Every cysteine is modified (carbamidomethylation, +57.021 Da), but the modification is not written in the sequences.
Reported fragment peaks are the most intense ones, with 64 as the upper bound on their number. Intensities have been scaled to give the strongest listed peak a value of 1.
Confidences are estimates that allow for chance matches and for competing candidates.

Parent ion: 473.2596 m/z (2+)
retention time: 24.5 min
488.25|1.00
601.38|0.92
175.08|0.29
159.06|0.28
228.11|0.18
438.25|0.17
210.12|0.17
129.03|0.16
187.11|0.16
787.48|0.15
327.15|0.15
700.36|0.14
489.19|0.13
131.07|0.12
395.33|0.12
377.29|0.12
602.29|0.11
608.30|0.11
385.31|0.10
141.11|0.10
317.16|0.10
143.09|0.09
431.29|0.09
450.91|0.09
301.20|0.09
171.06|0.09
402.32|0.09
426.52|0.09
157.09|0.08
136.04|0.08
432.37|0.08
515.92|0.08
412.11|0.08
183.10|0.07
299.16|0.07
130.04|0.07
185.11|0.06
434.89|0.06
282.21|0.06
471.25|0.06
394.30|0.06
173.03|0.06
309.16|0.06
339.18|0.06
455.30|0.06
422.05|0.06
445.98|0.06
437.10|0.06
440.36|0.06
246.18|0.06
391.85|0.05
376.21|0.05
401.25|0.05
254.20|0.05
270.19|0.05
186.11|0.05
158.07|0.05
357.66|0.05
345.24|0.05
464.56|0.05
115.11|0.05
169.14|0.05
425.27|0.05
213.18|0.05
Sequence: GTSVLGNAAR, very high, 99%
Formula: C38H68N14O14
Calculated mass: 944.5039 Da
Precursor mass error: +0.7 ppm
Matched intensity: 55%
Cleavages seen: 6 of 9
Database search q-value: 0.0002
Precursor neutral mass: 944.505 Da
Fragment ions:
488.25|1.00 [y5]
601.38|0.92 [y6]
175.08|0.29 [y1]
159.06|0.28 [b2]
228.11|0.18 [b3-H2O or y2-H2O]
438.25|0.17 [unknown]
210.12|0.17 [unknown]
129.03|0.16 [unknown]
187.11|0.16 [unknown]
787.48|0.15 [y8]
327.15|0.15 [b4-H2O]
700.36|0.14 [y7 or b8]
489.19|0.13 [y5 13C]
131.07|0.12 [a2]
395.33|0.12 [unknown]
377.29|0.12 [unknown]
602.29|0.11 [y6 13C]
608.30|0.11 [unknown]
385.31|0.10 [unknown]
141.11|0.10 [b2-H2O]
317.16|0.10 [y3]
143.09|0.09 [unknown]
431.29|0.09 [y4]
450.91|0.09 [unknown]
301.20|0.09 [y6^2]
171.06|0.09 [unknown]
402.32|0.09 [unknown]
426.52|0.09 [unknown]
157.09|0.08 [y1-H2O]
136.04|0.08 [unknown]
432.37|0.08 [unknown]
515.92|0.08 [unknown]
412.11|0.08 [unknown]
183.10|0.07 [unknown]
299.16|0.07 [y3-H2O]
130.04|0.07 [unknown]
185.11|0.06 [unknown]
434.89|0.06 [unknown]
282.21|0.06 [unknown]
471.25|0.06 [y5-NH3]
394.30|0.06 [y8^2]
173.03|0.06 [unknown]
309.16|0.06 [unknown]
339.18|0.06 [unknown]
455.30|0.06 [unknown]
422.05|0.06 [unknown]
445.98|0.06 [unknown]
437.10|0.06 [unknown]
440.36|0.06 [unknown]
246.18|0.06 [unknown]
391.85|0.05 [unknown]
376.21|0.05 [unknown]
401.25|0.05 [unknown]
254.20|0.05 [unknown]
270.19|0.05 [unknown]
186.11|0.05 [unknown]
158.07|0.05 [unknown]
357.66|0.05 [unknown]
345.24|0.05 [b4]
464.56|0.05 [unknown]
115.11|0.05 [unknown]
169.14|0.05 [unknown]
425.27|0.05 [unknown]
213.18|0.05 [unknown]

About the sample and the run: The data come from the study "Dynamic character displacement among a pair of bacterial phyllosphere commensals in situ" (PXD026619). Species in the dataset: Rhizobium sp. Leaf68 and Sphingomonas sp. Leaf257. Digestion of the proteins employed trypsin. Instrument = Orbitrap Fusion; fragmentation = HCD. Fragments were measured at unit resolution, so match them within 0.5 m/z.